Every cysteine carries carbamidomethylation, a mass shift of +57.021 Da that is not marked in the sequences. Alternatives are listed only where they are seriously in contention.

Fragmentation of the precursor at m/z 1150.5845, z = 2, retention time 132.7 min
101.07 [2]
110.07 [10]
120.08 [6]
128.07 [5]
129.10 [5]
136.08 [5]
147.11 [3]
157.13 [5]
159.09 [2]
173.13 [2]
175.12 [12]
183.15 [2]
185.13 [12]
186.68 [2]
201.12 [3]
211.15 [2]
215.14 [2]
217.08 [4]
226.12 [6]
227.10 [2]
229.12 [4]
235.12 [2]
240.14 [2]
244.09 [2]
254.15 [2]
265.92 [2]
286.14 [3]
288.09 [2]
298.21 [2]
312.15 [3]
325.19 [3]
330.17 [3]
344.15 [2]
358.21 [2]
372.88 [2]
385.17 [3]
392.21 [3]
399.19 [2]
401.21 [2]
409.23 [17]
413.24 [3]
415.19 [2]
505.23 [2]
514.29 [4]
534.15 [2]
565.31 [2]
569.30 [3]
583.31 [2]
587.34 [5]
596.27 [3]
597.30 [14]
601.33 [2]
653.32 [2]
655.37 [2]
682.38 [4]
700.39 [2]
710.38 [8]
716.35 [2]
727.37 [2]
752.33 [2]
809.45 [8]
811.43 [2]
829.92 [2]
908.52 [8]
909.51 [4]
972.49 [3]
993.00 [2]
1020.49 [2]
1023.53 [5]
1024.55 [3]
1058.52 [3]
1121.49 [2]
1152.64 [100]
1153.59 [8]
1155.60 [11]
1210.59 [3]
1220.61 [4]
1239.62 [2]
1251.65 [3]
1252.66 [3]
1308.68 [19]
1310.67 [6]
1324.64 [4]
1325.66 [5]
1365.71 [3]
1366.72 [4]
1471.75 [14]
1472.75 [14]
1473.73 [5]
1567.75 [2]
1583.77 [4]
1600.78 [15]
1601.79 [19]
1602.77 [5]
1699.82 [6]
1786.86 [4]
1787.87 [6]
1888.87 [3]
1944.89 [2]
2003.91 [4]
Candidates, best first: {"ALIDTSVEYGVEDVVIGMPHR": 0.99}
Modified residues: none
Formula: C101H162N26O33S
Explained intensity: 47%
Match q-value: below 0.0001
Protein match: 2-oxoglutarate dehydrogenase, mitochondrial (KGD1, A0A1D8PJ26)
Location: 275-295
Organism: Candida albicans
Order not shown by the fragments: A1-L2, V11-E12, G17-M18, P19-H20
What each peak is: y1 (175.12), y3 (409.23), y5 (597.30), y6 (710.38), y7 (809.45), y8 (908.52), y9 (1023.53), y11 (1251.65), y12 (1308.68), y13 (1471.75), y14 (1600.78), y15 (1699.82), y16 (1786.86), y19++ (1058.52), b2 (185.13), b3 (298.21), b4 (413.24), b5 (514.29), b6 (601.33), b7 (700.39), y3-NH3 (392.21), y13-H2O++ (727.37), y14-NH3 (1583.77), y18-H2O++ (993.00), b6-H2O (583.31), b7-H2O (682.38), b8-H2O (811.43), b14-H2O (1473.73), a2 (157.13), int. GVE (286.14), int. IDT (330.17), int. VED (344.15), imm H (110.07), imm Y (136.08), y11 iso1 (1252.66), y13 iso1 (1472.75), y14 iso1 (1601.79), y16 iso1 (1787.87)

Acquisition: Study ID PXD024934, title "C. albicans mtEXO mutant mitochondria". Sample source (organism): Candida albicans. The sample: material: isolated mitochondria; extract: FASP trypsin digest. Enzymatic digestion was performed using trypsin. MS instrument: LTQ Orbitrap Elite | fragmentation: HCD.